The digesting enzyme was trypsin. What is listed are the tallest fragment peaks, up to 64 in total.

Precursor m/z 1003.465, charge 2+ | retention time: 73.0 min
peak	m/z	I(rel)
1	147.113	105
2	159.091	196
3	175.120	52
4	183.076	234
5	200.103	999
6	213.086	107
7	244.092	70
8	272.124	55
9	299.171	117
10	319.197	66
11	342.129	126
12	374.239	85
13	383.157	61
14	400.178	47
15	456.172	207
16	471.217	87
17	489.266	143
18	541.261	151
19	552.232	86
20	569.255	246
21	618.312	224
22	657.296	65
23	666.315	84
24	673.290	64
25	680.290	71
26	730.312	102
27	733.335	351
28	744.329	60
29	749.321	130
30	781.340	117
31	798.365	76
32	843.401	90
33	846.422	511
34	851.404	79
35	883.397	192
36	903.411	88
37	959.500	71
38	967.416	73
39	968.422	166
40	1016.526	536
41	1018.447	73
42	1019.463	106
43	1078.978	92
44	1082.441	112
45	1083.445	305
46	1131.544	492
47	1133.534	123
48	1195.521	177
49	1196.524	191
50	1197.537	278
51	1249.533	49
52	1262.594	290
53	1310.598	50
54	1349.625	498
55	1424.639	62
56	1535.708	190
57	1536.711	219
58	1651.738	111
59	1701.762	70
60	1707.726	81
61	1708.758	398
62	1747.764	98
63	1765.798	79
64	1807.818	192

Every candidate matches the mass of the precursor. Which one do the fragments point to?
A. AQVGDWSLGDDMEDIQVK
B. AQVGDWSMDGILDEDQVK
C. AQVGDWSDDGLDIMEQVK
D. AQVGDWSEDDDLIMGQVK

Option B. b and y ions that find a matching peak: 11 for A, 17 for B, 11 for C and 12 for D.

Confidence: 0.99
Assigned peaks: 147.113 -> y1, 374.239 -> y3, 489.266 -> y4, 618.312 -> y5, 733.335 -> y6, 846.422 -> y7, 959.500 -> y8, 1016.526 -> y9, 1131.544 -> y10, 1262.594 -> y11, 1349.625 -> y12, 1535.708 -> y13, 200.103 -> b2, 299.171 -> b3, 471.217 -> b5, 657.296 -> b6, 744.329 -> b7, 666.315 -> y12-18^2, 183.076 -> b2-17, 244.092 -> int(DQ), 272.124 -> int(VGD), 159.091 -> imm W, 1536.711 -> y13+i
Probable second peptide in the scan: AGIPDENILDWDM(+15.99)AETAK/2 at m/z 1002.96, with 319.197 -> y3, 781.340 -> y7, 967.416 -> y8, 1082.441 -> y9, 1195.521 -> y10